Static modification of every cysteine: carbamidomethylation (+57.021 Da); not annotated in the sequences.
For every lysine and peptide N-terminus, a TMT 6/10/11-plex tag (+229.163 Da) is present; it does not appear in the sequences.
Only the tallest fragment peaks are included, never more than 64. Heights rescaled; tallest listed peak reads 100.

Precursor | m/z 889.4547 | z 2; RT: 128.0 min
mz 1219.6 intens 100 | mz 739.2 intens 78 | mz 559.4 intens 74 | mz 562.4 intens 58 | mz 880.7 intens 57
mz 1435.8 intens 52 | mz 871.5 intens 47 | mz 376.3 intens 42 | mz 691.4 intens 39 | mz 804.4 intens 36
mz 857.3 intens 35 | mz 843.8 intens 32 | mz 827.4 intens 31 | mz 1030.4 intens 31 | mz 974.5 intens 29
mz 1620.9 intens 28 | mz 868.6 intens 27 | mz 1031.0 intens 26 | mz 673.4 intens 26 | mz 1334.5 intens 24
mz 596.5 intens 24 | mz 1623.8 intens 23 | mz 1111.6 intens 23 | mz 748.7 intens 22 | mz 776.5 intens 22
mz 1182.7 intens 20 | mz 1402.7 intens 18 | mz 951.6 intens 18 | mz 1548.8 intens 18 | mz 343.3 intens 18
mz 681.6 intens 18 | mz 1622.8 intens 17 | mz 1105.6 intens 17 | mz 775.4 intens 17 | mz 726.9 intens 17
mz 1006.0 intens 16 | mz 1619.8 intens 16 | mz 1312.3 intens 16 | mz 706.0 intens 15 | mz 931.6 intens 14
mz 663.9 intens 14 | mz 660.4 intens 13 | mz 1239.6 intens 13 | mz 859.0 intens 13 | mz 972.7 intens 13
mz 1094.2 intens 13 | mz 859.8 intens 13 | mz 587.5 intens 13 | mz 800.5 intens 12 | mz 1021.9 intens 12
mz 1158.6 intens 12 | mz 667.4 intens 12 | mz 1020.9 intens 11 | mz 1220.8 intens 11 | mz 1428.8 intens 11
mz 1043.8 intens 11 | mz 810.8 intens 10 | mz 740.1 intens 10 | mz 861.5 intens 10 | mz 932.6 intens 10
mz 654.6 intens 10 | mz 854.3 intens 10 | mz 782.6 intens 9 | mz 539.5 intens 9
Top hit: ITDNMFCAGYK
Estimated confidence: 99%
PTMs: only the fixed ones
Elemental formula: C73[13C]8H126N16[15N]2O22S2
Intensity explained: 45%
Bonds covered: 10 of 10
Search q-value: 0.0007
Measured neutral mass: 1776.895 Da
Labelled peaks: 343.3 is b1, 376.3 is y1, 539.5 is y2, 559.4 is b3, 596.5 is y3, 667.4 is y4, 673.4 is b4, 776.5 is a5, 804.4 is b5, 827.4 is y5, 880.7 is precursor-H2O 2+, 951.6 is b6, 974.5 is y6, 1105.6 is y7, 1111.6 is b7, 1182.7 is b8, 1219.6 is y8, 1220.8 is y8 M+1, 1239.6 is b9, 1334.5 is y9, 1402.7 is b10, 1435.8 is y10

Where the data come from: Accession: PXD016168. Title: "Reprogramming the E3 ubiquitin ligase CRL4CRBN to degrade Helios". organism=Homo sapiens. Conditions of this sample: run type: fraction series; strain: Jurkat; material: cells; health: T-cell acute lymphoblastic leukemia cell line; time: 4 hours; tmt channels: vehicle (DMSO) x3, ALV1 1 µM, ALV2 1 µM; fraction: 14. Peptides were produced with trypsin as the protease. Precursors were fragmented using CID; instrument: Orbitrap Fusion Lumos. Expect fragment mass errors of up to 0.5 m/z.